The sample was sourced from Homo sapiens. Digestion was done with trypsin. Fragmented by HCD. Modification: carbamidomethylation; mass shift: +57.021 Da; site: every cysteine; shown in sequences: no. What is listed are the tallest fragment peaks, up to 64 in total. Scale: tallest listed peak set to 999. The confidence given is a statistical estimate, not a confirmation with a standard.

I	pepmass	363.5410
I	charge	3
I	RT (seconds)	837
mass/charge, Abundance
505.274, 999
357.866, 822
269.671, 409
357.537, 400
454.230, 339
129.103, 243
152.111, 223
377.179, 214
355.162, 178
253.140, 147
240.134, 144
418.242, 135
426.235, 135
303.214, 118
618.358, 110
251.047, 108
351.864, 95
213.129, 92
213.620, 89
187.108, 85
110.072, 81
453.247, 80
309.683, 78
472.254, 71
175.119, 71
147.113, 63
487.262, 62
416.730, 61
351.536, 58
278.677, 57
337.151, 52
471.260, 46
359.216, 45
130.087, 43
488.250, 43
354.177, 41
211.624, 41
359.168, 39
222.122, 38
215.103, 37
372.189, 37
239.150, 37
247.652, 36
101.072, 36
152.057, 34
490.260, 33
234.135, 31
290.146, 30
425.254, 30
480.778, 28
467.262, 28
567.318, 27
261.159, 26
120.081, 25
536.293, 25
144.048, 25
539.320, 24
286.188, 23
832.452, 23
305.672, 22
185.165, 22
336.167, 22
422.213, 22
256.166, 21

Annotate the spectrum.
a1 at 101.07; b2-H2O²⁺ at 120.08; y1-H2O at 129.10; y1-NH3 at 130.09; y1 at 147.11; y2²⁺ at 152.11; internal DV-CO at 187.11; internal DV at 215.10; b2-H2O at 239.15; b2-NH3 at 240.13; y4²⁺ at 253.14; y2-NH3 at 286.19; y2 at 303.21; y5²⁺ at 309.68; b3-H2O at 354.18; b3-NH3 at 355.16; precursor-H2O³⁺ at 357.54; precursor-NH3³⁺ at 357.87; internal SDR at 359.17; y6²⁺ at 359.22; b3 at 372.19; y7²⁺ at 416.73; y3 at 418.24; b4-H2O at 453.25; b4-NH3 at 454.23; b4 at 471.26; internal LSDR at 472.25; y8²⁺ at 480.78; y4-H2O at 487.26; y4-NH3 at 488.25; y4 at 505.27; b5-NH3 at 567.32; y5 at 618.36; y7 at 832.45

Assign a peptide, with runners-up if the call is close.
1. QKDVLSDRK | 0.99

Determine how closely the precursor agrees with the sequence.
The calculated m/z comes out at 363.5401, for an error of +2.4 ppm.

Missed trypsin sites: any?
2 skipped, after K2 and R8.

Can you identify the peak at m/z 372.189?
The peak at m/z 372.189 is the ion b3, which here means the first 3 residues (QKD), charge 1+.